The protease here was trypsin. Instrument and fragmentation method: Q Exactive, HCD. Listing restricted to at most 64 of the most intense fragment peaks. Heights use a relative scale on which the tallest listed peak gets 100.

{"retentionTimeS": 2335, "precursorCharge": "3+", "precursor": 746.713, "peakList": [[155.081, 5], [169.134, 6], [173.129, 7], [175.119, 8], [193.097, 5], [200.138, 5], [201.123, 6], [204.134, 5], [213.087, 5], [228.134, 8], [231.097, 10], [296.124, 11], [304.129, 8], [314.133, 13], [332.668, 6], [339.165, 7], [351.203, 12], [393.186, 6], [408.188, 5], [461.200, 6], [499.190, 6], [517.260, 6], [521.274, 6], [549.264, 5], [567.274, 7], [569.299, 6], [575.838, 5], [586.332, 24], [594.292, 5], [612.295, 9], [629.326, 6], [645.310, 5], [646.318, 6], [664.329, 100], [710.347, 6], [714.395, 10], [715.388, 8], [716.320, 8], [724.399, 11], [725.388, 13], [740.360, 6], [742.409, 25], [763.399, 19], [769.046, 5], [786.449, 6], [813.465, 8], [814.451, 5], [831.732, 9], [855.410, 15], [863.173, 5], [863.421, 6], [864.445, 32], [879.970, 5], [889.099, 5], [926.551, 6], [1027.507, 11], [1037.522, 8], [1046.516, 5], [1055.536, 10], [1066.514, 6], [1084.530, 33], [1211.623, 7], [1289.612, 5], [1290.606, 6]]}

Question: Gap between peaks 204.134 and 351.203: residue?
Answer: The spacing comes out at 147.069. That corresponds to phenylalanine (F), residue mass 147.068.

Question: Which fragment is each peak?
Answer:
mz,ion
173.129,TV-28 internal
200.138,LN-28 internal
201.123,TV internal
204.134,y2
213.087,PD internal
228.134,LN internal
296.124,PDT-18 internal
314.133,PDT internal
332.668,y6(2+)
351.203,y3
461.200,PSEF internal
549.264,y5-18
567.274,y5
612.295,b7-17
629.326,b7
646.318,y6-18
664.329,y6
724.399,b8-18
725.388,b8-17
740.360,y14-17(2+)
742.409,b8
763.399,y7
864.445,y8
1027.507,y9
1037.522,b11-18
1055.536,b11
1066.514,y10-18
1084.530,y10
1211.623,b13

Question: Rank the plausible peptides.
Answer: AGATTLNIPDTVGYTVPSEFGK
Confidence: near certain
Other possibilities: n/a

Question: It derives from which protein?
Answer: 2-isopropylmalate synthase (LOC104225991, A0A1U7WFY8, Nicotiana sylvestris), residues 230 to 251 (not unique: other genes encoding it, 1).